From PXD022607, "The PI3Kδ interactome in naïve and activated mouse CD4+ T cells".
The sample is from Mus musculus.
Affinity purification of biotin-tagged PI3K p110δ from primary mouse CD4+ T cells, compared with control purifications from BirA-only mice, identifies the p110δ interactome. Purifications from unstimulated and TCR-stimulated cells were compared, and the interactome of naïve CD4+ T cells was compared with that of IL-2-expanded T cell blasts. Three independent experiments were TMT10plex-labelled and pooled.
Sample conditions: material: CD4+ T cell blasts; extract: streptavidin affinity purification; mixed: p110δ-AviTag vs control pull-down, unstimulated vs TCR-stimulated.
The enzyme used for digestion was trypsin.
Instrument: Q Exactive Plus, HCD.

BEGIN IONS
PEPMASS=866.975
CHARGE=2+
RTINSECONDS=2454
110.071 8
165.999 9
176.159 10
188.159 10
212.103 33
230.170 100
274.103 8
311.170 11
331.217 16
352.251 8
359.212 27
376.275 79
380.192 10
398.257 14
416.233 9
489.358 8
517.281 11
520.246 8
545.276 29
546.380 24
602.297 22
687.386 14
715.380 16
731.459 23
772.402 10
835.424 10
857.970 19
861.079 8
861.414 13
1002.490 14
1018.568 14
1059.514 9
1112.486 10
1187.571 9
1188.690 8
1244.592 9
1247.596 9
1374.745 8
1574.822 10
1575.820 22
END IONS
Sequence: [TMT6plex]-EGEGLGTEGQGIK[TMT6plex], near certain, 99%
Mods: a TMT 6/10/11-plex tag on the N-terminus and a TMT 6/10/11-plex tag on K13
Elemental formula: C68[13C]8H127N17[15N]2O26
Monoisotopic mass: 1731.9409 Da
Bond coverage: 11 of 12
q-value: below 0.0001
Species: Mus musculus
Observed mass: 1731.935 Da
Order taken from the database: T7-E8
Peak assignments: 376.28 y1; 489.36 y2; 546.38 y3; 731.46 y5; 1018.57 y8; 1374.75 y12; 359.21 b1; 416.23 b2; 545.28 b3; 602.30 b4; 715.38 b5; 772.40 b6; 1002.49 b8; 1059.51 b9; 1187.57 b10; 1244.59 b11; 331.22 a1; 517.28 a3; 687.39 a5; 857.97 p-H2O^2; 230.17 cleaved tag